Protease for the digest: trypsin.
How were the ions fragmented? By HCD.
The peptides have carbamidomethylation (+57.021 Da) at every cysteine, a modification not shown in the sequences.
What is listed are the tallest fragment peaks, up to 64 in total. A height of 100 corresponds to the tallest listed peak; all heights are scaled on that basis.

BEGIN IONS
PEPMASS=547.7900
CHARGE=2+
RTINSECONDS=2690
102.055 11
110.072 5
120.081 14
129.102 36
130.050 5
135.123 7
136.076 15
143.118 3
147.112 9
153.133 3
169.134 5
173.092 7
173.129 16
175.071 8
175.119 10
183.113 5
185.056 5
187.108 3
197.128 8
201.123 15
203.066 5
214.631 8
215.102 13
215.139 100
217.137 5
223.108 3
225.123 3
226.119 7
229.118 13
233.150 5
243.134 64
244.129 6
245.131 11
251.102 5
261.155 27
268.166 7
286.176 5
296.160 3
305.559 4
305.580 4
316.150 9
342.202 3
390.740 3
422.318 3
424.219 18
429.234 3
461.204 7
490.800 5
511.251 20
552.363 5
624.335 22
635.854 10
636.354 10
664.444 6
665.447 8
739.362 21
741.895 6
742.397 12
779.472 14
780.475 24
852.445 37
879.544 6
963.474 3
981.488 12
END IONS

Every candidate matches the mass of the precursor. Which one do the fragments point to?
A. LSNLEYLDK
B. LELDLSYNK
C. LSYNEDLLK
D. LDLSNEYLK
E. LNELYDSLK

It's B: LELDLSYNK.

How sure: 0.99
Peak assignments: E immonium 102.06 | y1-H2O 129.10 | Y immonium 136.08 | y1 147.11 | internal LS-CO 173.13 | internal LS-H2O 183.11 | internal LS 201.12 | a2 215.14 | internal SY-CO 223.11 | b2-H2O 225.12 | internal LD 229.12 | b2 243.13 | y2-NH3 244.13 | internal SY 251.10 | y2 261.16 | internal DLS 316.15 | internal LDL 342.20 | y3 424.22 | internal LDLS 429.23 | y4 511.25 | y5 624.34 | y6 739.36 | y7 852.45 | y8-H2O 963.47 | y8 981.49